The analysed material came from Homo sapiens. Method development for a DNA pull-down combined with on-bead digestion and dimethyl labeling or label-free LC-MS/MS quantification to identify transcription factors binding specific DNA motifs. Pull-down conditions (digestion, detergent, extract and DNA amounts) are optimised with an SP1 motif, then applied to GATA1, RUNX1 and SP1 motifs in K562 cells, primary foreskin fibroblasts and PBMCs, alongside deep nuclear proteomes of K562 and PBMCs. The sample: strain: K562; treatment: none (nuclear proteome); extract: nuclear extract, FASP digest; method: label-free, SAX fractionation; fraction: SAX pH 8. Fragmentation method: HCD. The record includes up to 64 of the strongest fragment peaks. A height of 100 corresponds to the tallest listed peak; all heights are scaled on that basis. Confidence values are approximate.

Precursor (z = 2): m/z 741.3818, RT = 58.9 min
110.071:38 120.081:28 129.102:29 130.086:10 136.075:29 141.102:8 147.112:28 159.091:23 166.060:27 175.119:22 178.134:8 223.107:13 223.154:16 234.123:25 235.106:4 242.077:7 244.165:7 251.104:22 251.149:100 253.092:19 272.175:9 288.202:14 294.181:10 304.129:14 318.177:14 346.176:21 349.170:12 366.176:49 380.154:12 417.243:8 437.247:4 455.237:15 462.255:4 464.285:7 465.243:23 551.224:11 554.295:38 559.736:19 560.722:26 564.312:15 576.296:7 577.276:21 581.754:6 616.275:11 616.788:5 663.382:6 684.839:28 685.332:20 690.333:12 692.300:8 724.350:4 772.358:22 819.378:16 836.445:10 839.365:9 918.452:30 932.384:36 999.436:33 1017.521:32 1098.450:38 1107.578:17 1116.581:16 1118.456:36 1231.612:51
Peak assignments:
m/z 147.11: y_1
m/z 349.17: y_3
m/z 462.26: y_4
m/z 576.30: y_5
m/z 690.33: y_6
m/z 819.38: y_7
m/z 918.45: y_8
m/z 1017.52: y_9
m/z 1116.58: y_10
m/z 1231.61: y_11
m/z 684.84: y_12++
m/z 251.15: b_2
m/z 366.18: b_3
m/z 465.24: b_4
m/z 564.31: b_5
m/z 663.38: b_6
m/z 129.10: y_1-H2O
m/z 130.09: y_1-NH3
m/z 223.15: a_2
m/z 437.25: a_4
m/z 110.07: imm H
Proposed peptide: LHDVVVENNLSDK
Est. probability: 0.99
Modified residues: none
Elemental formula: C63H104N18O23
Calculated mass: 1480.7522 Da
Cleavages seen: 11 of 12
Stretches of unproven order: S11-D12
Further peaks fit a co-eluting peptide: YSIWC[Carbamidomethyl]STEHGNK (2+, m/z 741.33): b_2 251.10, y_3 318.18, y_4 455.24, y_7 772.36, y_8 932.38